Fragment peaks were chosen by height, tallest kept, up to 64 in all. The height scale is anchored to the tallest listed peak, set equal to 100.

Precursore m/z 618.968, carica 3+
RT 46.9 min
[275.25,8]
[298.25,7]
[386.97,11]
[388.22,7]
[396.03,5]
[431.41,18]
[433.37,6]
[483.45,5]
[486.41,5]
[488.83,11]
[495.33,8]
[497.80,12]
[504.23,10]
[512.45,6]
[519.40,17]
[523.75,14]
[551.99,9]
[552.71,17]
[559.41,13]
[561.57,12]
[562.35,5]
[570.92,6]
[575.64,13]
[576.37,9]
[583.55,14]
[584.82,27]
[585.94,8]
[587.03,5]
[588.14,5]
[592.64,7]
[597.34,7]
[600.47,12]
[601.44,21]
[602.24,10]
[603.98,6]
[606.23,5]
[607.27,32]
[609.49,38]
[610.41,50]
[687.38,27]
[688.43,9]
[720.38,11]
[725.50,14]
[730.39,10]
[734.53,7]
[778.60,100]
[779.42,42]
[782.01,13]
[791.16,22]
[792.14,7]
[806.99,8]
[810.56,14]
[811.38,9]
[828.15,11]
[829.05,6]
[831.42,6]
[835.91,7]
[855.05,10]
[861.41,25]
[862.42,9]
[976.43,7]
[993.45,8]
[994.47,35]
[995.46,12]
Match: EIVHMQAGQC(pam)GNQIGAK
Estimated probability: 90%
PTMs: propionamide on C10
Chemical formula: C76H127N25O25S2
Explained intensity: 42%
Backbone bonds with an ion: 10 of 16
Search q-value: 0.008
Neutral mass: 1853.882 Da
Order not fixed by the main ion series: E1-I2, V3-M5, G11-Q13, G15-A16
Annotated peaks:
[275.25,8] y3
[298.25,7] ?
[386.97,11] ?
[388.22,7] ?
[396.03,5] ?
[431.41,18] y8²⁺
[433.37,6] ?
[483.45,5] ?
[486.41,5] ?
[488.83,11] b9-H2O²⁺
[495.33,8] y9²⁺
[497.80,12] b9²⁺
[504.23,10] ?
[512.45,6] ?
[519.40,17] ?
[523.75,14] y10²⁺
[551.99,9] ?
[552.71,17] ?
[559.41,13] y11²⁺
[561.57,12] ?
[562.35,5] ?
[570.92,6] ?
[575.64,13] ?
[576.37,9] ?
[583.55,14] ?
[584.82,27] b10²⁺
[585.94,8] ?
[587.03,5] ?
[588.14,5] ?
[592.64,7] ?
[597.34,7] ?
[600.47,12] ?
[601.44,21] ?
[602.24,10] ?
[603.98,6] ?
[606.23,5] ?
[607.27,32] ?
[609.49,38] ?
[610.41,50] b5
[687.38,27] y7
[688.43,9] y7+i
[720.38,11] b6-H2O
[725.50,14] b13-H2O²⁺
[730.39,10] ?
[734.53,7] b13²⁺
[778.60,100] ?
[779.42,42] ?
[782.01,13] b14-H2O²⁺
[791.16,22] b14²⁺
[792.14,7] ?
[806.99,8] y15²⁺
[810.56,14] b15-H2O²⁺
[811.38,9] ?
[828.15,11] ?
[829.05,6] ?
[831.42,6] ?
[835.91,7] ?
[855.05,10] b16²⁺
[861.41,25] y8
[862.42,9] y8+i
[976.43,7] b9-H2O
[993.45,8] ?
[994.47,35] b9
[995.46,12] b9+i

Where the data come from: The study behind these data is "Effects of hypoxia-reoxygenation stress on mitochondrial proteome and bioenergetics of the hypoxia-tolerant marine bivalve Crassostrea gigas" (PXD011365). The sample was obtained from Magallana gigas. Conditions of this sample: material: gill mitochondria; extract: phosphoprotein-enriched mitochondrial proteins. The proteins were cleaved with trypsin. Peptide fragmentation: CID. Expect fragment mass errors of up to 0.5 m/z.